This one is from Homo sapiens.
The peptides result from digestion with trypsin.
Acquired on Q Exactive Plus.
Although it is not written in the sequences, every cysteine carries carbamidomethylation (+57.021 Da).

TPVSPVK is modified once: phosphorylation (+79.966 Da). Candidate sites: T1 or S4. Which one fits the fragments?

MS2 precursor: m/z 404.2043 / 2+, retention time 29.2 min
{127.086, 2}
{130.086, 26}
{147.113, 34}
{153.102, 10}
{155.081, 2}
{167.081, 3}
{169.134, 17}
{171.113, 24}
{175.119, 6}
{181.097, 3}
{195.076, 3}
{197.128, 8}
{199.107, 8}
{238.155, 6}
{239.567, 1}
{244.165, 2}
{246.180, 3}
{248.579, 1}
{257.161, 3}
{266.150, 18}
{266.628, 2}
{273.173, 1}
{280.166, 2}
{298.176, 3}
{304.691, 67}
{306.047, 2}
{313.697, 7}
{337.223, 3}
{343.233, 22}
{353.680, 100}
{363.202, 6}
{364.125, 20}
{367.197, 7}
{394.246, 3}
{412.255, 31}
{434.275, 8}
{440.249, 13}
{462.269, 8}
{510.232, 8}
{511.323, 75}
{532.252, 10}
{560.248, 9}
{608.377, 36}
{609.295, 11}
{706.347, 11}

Agreement with y6^2+ at 353.680, y5 at 609.295 and y6 at 706.347 is found for S4 but not for T1. The modification is assigned to S4: TPVS(ph)PVK.

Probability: 0.99
Explained peaks: 147.11 [y1]; 246.18 [y2]; 343.23 [y3]; 510.23 [y4]; 609.30 [y5]; 706.35 [y6]; 353.68 [y6^2+]; 199.11 [b2]; 298.18 [b3]; 130.09 [y1-NH3]; 412.26 [y4-H3PO4]; 511.32 [y5-H3PO4]; 608.38 [y6-H3PO4]; 304.69 [y6-H3PO4^2+]; 181.10 [b2-H2O]; 280.17 [b3-H2O]; 367.20 [b4-H3PO4]; 171.11 [a2]; 169.13 [internal PV-CO]; 197.13 [internal PV]; 364.13 [internal PVS(ph)]; 560.25 [internal PVS(ph)PV]